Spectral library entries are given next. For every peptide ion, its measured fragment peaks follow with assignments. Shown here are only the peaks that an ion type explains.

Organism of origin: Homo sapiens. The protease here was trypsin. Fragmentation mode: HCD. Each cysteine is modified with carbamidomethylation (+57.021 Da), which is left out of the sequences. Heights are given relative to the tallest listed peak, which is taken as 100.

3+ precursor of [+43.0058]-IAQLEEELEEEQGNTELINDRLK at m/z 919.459
1787.86 Th / 23 y(15)
1769.87 Th / 13 y(15)-18
1658.83 Th / 22 y(14)
1529.79 Th / 28 y(13)
1511.77 Th / 19 y(13)-18
1400.76 Th / 42 y(12)
1383.71 Th / 14 y(12)-17
1272.69 Th / 56 y(11)
1144.55 Th / 28 y(19)^2
1135.55 Th / 18 y(19)-18^2
1101.63 Th / 21 y(9)
1000.57 Th / 26 y(8)
950.98 Th / 35 y(16)^2
894.44 Th / 14 y(15)^2
885.44 Th / 25 y(15)-18^2
871.54 Th / 33 y(7)
758.46 Th / 41 y(6)
645.37 Th / 80 y(5)
531.33 Th / 13 y(4)
501.22 Th / 25 internal-LEEE
469.28 Th / 22 b(4)
436.27 Th / 22 y(7)^2
416.30 Th / 30 y(3)
388.13 Th / 21 internal-EEE
379.73 Th / 14 y(6)^2
372.18 Th / 20 internal-LEE
356.19 Th / 35 b(3)
339.17 Th / 10 b(3)-17
313.19 Th / 33 internal-AQL
259.09 Th / 33 internal-EE
243.13 Th / 45 internal-LE
241.08 Th / 15 internal-EE-18
231.10 Th / 19 internal-TE
228.13 Th / 48 b(2)
215.14 Th / 33 internal-LE-28
200.10 Th / 34 internal-AQ
157.10 Th / 69 b(1)
147.11 Th / 9 y(1)
129.10 Th / 100 a(1)
Reliability: 99%

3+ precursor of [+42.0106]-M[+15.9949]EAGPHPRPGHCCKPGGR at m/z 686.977
1125.50 Th / 14 y(10)
935.44 Th / 38 y(17)^2
926.92 Th / 12 y(17)-17^2
926.43 Th / 5 y(17)-18^2
870.92 Th / 41 y(16)^2
862.40 Th / 4 y(16)-17^2
835.40 Th / 69 y(15)^2
834.36 Th / 6 y(7)
826.89 Th / 10 y(15)-17^2
806.89 Th / 44 y(14)^2
758.36 Th / 14 y(13)^2
689.83 Th / 100 y(12)^2
681.32 Th / 11 y(12)-17^2
681.26 Th / 4 b(6)
680.97 Th / 4 prec-18^3
674.34 Th / 5 y(6)
665.64 Th / 41 prec-64^3
641.31 Th / 5 y(11)^2
623.96 Th / 8 y(17)^3
617.27 Th / 7 b(6)-64
580.95 Th / 22 y(16)^3
563.25 Th / 13 y(10)^2
557.60 Th / 14 y(15)^3 isotope
557.27 Th / 9 y(15)^3
514.31 Th / 3 y(5)
486.22 Th / 3 y(8)^2
390.13 Th / 7 b(3)
386.21 Th / 18 y(4)
383.16 Th / 3 b(4)-64
369.19 Th / 5 y(4)-17
326.13 Th / 11 b(3)-64
319.10 Th / 20 b(2)
292.14 Th / 6 internal-GPH
258.11 Th / 4 internal-EAG
255.10 Th / 20 b(2)-64
235.12 Th / 6 internal-PH
207.12 Th / 7 internal-PH-28
190.05 Th / 55 b(1)
175.12 Th / 9 y(1)
Reliability: 99%